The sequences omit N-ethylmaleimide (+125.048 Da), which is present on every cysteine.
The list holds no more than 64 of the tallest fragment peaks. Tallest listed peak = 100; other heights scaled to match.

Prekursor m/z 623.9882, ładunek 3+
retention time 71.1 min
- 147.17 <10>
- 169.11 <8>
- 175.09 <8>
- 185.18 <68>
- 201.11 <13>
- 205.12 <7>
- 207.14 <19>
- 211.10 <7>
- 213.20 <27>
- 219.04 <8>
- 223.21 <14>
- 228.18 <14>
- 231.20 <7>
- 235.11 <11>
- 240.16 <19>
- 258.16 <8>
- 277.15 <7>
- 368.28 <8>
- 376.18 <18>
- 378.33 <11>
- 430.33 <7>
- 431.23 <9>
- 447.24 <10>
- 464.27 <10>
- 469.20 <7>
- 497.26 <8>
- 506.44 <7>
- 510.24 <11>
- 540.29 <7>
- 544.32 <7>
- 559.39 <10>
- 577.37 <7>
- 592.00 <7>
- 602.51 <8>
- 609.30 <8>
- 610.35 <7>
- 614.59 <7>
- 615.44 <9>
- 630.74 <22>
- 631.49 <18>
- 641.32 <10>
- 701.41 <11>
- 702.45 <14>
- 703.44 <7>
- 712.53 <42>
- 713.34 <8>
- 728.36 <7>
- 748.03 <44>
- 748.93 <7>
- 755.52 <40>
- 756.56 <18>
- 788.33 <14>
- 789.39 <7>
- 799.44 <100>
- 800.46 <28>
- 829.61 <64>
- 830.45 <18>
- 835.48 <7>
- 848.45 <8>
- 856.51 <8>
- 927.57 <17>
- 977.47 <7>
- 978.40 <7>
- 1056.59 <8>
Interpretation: (+42.01)-GIYAYGFEKPSAIQQR [85%]; alternatively another sequence or form [15%]
Mods: acetylation on the N-terminus | Error: +0.4 ppm | Precursor neutral mass: 1868.943 Da | Residues the ladder does not order: G1-I2
Interpreted peaks: 175.09 is y1 | 185.18 is a2 | 213.20 is b2 | 376.18 is b3 | 431.23 is y3 | 447.24 is b4 | 464.27 is y8^2 | 544.32 is y4 | 602.51 is y10^2 | 610.35 is b5 | 615.44 is y5 | 630.74 is y11^2 | 702.45 is y6 | 712.53 is y12^2 | 748.03 is y13^2 | 799.44 is y7 | 800.46 is y7 iso1 | 829.61 is y14^2 | 848.45 is b15^2 | 927.57 is y8 | 1056.59 is y9

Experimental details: The study's record names Homo sapiens and Mus musculus. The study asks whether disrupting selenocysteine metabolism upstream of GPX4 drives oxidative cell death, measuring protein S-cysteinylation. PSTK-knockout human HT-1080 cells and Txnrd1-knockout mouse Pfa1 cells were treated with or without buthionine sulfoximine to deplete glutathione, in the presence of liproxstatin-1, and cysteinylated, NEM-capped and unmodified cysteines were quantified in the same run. Sample conditions: extract: in-gel tryptic digest. Protein digestion was performed with trypsin. Measured on Orbitrap Fusion Lumos (HCD). Expect fragment mass errors of up to 0.5 m/z.